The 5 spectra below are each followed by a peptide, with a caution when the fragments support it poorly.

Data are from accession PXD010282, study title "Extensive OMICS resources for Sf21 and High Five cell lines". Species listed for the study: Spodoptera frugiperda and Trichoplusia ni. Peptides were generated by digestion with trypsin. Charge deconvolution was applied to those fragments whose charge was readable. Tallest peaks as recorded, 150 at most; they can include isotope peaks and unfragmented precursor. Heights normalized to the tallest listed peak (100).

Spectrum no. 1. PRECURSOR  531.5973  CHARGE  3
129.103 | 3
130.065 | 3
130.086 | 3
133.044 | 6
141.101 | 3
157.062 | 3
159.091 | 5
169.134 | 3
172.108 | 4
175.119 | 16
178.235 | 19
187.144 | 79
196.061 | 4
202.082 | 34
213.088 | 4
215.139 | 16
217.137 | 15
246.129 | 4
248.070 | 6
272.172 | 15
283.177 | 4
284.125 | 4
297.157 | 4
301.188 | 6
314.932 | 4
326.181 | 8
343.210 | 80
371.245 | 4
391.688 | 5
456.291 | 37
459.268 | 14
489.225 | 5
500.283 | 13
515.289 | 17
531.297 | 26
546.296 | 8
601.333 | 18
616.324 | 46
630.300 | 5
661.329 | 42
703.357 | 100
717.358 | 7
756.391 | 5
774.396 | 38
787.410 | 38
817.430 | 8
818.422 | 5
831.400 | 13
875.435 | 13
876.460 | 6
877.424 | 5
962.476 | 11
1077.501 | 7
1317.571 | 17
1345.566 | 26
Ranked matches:
  TISNVDSTASC[Carbamidomethyl]LPAR selected as M+1	secure, 99%
Elemental formula: C64H110N20O25S | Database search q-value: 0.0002
Marked peaks: 175.119 (y1); 343.210 (y3); 172.108 (y3²⁺); 456.291 (y4); 616.324 (y5); 703.357 (y6); 774.396 (y7); 875.435 (y8); 962.476 (y9); 1077.501 (y10); 215.139 (b2); 326.181 (y3-NH3); 187.144 (a2); 202.082 (internal-SN); 248.070 (internal-SC[Carbamidomethyl]); 133.044 (immonium C(cam))

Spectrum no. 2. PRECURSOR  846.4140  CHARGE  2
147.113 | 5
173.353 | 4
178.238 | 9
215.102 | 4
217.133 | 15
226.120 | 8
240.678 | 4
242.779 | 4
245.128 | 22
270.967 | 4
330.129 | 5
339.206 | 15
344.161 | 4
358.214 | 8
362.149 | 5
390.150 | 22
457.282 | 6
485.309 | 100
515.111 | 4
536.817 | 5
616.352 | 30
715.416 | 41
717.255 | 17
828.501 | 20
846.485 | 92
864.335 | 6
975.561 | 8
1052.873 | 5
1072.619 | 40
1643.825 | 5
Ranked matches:
  C[Pyro-carbamidomethyl]FVDDPFIVMPQIK	favoured, 70%
  something unlisted	outside chance, 30%
Marked peaks: 147.113 (y1); 485.309 (y4); 616.352 (y5); 715.416 (y6); 828.501 (y7); 975.561 (y8); 1072.619 (y9); 536.817 (y9²⁺); 390.150 (b3); 717.255 (b6); 864.335 (b7); 362.149 (a3); 215.102 (internal-VD); 217.133 (internal-PF-CO); 226.120 (internal-PQ); 245.128 (internal-PF); 330.129 (internal-VDD); 339.206 (internal-PQI); 358.214 (internal-PFI); 457.282 (internal-PFIV)

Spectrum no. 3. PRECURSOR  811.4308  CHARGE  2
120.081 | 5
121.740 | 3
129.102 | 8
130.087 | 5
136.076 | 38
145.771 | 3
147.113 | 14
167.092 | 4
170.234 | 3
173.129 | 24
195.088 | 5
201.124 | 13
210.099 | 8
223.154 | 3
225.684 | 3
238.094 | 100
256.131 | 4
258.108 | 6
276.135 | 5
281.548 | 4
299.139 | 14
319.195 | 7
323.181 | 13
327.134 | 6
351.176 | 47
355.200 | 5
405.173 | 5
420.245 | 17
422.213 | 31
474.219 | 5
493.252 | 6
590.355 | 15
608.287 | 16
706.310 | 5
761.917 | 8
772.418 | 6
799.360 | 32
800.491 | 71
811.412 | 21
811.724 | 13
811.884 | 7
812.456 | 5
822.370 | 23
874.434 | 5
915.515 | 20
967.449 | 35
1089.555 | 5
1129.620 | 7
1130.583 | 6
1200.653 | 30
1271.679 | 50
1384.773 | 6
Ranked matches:
  [Carbamyl]-GHLAADVDPLGITTAK	probable, 90%
Elemental formula: C70H116N20O24 | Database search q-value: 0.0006 | Protein match: 2-oxoglutarate dehydrogenase complex component E1 (LOC113495459, A0A7E5VNT6) | Organism: Trichoplusia ni
Marked peaks: 147.113 (y1); 319.195 (y3); 420.245 (y4); 590.355 (y6); 800.491 (y8); 915.515 (y9); 1129.620 (y11); 1200.653 (y12); 1271.679 (y13); 1384.773 (y14); 238.094 (b2); 351.176 (b3); 422.213 (b4); 493.252 (b5); 608.287 (b6); 822.370 (b8); 129.102 (y1-H2O); 130.087 (y1-NH3); 201.124 (y2-NH3); 210.099 (a2); 323.181 (a3); 258.108 (internal-AAD)

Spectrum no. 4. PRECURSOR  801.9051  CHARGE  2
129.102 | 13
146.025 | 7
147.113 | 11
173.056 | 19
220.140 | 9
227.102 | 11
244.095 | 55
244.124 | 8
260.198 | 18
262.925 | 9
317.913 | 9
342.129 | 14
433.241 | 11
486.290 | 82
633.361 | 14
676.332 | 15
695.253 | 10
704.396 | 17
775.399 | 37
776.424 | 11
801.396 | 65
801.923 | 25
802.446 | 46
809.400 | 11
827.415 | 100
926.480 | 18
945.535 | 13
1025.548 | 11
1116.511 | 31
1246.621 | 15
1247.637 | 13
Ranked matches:
  KDGFEVVPEDPELK selected as M+1	secure, 99%
Elemental formula: C72H112N16O25 | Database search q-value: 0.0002 | Protein match: Putative rRNA methyltransferase (LOC113506023, A0A7E5WV27) | Organism: Trichoplusia ni
Marked peaks: 147.113 (y1); 260.198 (y2); 486.290 (y4); 827.415 (y7); 926.480 (y8); 1025.548 (y9); 244.124 (b2); 676.332 (b6); 775.399 (b7); 1116.511 (b10); 129.102 (y1-H2O); 809.400 (y7-H2O); 227.102 (b2-NH3); 173.056 (internal-DG); 342.129 (internal-PED)

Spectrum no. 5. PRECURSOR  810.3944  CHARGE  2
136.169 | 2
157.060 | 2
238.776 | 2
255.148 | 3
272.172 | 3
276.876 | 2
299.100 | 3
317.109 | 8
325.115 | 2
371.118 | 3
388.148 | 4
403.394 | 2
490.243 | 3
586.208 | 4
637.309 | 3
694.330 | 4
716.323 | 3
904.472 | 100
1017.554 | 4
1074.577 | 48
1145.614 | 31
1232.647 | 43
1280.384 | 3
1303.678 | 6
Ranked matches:
  NSN[Deamidated]ASAGLPLGFMSPR	uncertain, 50%
  N[Deamidated]SNASAGLPLGFMSPR	uncertain, 45%
Protein match: Transcription elongation factor SPT5 (LOC113493058, A0A7E5VEG3) | Organism: Trichoplusia ni
Marked peaks (top candidate): 272.172 (y2); 490.243 (y4); 637.309 (y5); 694.330 (y6); 904.472 (y8); 1017.554 (y9); 1074.577 (y10); 1145.614 (y11); 1232.647 (y12); 1303.678 (y13); 317.109 (b3); 388.148 (b4); 716.323 (b8); 255.148 (y2-NH3); 299.100 (b3-H2O); 371.118 (b4-NH3); 586.208 (b7-NH3)